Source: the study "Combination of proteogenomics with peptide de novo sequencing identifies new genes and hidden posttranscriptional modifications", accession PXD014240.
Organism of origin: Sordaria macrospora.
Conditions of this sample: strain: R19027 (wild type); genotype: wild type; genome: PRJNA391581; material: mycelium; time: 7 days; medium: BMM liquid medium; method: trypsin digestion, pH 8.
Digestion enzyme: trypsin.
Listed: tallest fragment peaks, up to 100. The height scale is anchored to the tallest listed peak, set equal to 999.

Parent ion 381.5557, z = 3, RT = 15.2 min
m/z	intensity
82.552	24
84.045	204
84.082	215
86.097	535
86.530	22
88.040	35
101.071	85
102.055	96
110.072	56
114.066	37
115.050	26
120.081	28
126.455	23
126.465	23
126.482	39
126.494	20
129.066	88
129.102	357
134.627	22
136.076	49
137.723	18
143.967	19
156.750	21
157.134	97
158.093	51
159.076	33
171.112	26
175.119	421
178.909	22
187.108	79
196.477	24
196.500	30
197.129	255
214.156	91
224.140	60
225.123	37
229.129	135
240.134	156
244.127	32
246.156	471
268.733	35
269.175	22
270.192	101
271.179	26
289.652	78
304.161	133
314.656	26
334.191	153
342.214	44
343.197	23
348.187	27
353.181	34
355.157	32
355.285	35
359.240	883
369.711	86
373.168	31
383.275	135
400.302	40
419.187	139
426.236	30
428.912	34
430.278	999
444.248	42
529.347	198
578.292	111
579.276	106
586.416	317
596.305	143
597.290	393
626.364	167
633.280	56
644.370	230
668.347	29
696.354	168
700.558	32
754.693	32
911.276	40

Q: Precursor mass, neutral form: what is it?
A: Subtract 1.00728 from the m/z and multiply the result by 3: 1141.645 Da.

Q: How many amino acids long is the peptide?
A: Residue count: 10.

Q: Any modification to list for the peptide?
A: Modifications to report: none.

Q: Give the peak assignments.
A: [(175.119, "y1"), (246.156, "y2"), (359.240, "y3"), (430.278, "y4"), (529.347, "y5"), (644.370, "y6"), (158.093, "y1-NH3"), (229.129, "y2-NH3"), (342.214, "y3-NH3"), (626.364, "y6-H2O"), (224.140, "b2-H2O"), (225.123, "b2-NH3"), (353.181, "b3-H2O"), (596.305, "b5-H2O"), (597.290, "b5-NH3"), (696.354, "b6-NH3"), (348.187, "b6-H2O^2"), (101.071, "a1"), (214.156, "a2"), (343.197, "a3"), (171.112, "internal-VA"), (244.127, "internal-KD"), (84.045, "E-H2O immonium"), (84.082, "K-NH3 immonium"), (86.097, "L/I immonium"), (88.040, "D immonium"), (102.055, "E immonium")]

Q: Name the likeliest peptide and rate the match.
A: QIEKDVALAR (very strong)

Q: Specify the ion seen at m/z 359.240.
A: The ion y3 gives the peak at m/z 359.240; it corresponds to the last 3 residues (LAR), charge 1+.